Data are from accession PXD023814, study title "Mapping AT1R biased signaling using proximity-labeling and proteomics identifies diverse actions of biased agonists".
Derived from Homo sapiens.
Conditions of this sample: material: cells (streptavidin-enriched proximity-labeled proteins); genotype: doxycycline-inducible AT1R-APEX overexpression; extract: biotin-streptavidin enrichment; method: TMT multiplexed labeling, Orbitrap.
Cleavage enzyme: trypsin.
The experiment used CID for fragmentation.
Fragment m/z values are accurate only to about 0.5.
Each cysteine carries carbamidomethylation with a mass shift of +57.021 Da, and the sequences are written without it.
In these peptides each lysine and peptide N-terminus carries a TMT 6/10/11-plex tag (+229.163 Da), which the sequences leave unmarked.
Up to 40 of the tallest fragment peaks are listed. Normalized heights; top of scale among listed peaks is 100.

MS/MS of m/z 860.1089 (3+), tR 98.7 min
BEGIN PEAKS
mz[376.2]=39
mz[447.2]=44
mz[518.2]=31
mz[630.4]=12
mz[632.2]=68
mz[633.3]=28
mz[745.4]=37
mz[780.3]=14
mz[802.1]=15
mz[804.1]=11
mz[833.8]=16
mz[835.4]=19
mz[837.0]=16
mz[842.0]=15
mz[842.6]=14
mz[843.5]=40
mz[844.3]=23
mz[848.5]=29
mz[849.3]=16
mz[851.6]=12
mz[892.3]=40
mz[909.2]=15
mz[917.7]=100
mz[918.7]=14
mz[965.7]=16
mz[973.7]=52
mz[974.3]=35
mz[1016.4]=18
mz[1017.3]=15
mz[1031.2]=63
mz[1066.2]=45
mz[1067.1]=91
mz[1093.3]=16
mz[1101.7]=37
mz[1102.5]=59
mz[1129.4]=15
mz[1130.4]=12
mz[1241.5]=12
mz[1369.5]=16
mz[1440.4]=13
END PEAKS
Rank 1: CGSPEEVLQAEQEFLANAK [65%]
Peak labels:
mz,ion
376.2,y1
447.2,y2 or b2
632.2,y4
633.3,y4 M+1
745.4,y5
837.0,y13-NH3++ or y13-H2O++
892.3,y6
917.7,b14++
973.7,b15++
1066.2,y17++ or b17++
1102.5,b18++